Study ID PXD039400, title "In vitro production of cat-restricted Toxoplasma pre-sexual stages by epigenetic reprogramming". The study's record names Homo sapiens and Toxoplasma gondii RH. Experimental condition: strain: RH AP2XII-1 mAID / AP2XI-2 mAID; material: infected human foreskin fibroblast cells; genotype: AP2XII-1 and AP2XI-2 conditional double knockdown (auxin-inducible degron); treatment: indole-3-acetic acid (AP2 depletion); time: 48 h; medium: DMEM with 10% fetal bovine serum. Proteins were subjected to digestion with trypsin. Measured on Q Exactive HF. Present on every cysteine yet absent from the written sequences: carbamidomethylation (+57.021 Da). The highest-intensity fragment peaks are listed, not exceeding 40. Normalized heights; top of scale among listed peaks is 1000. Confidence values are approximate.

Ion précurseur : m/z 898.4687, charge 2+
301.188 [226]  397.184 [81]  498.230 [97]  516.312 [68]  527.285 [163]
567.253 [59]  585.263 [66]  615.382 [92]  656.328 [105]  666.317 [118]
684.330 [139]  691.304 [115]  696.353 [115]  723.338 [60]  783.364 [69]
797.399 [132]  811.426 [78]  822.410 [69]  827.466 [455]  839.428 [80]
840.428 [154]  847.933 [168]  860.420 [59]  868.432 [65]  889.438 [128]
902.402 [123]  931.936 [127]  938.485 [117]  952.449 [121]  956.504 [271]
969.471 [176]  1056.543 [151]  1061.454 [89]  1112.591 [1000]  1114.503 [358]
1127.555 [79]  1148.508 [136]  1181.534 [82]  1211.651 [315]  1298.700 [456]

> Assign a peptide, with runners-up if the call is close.
TPGNQSVGVEPDVSKPGK
How sure: 0.99

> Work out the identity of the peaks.
301.188 [y3], 397.184 [int(PGNQ)], 498.230 [b5], 516.312 [y5], 527.285 [int(PDVSK)], 567.253 [b6-H2O], 585.263 [b6], 615.382 [y6], 666.317 [b7-H2O], 684.330 [b7], 723.338 [b8-H2O], 822.410 [b9-H2O], 827.466 [y8], 839.428 [y17-NH3²⁺], 840.428 [b9], 847.933 [y17²⁺], 938.485 [y9-H2O], 952.449 [b10-NH3], 956.504 [y9], 969.471 [b10], 1112.591 [y11], 1181.534 [b12], 1211.651 [y12], 1298.700 [y13]

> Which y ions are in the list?
y3, y5, y6, y8, y9, y11, y12, y13 and y17.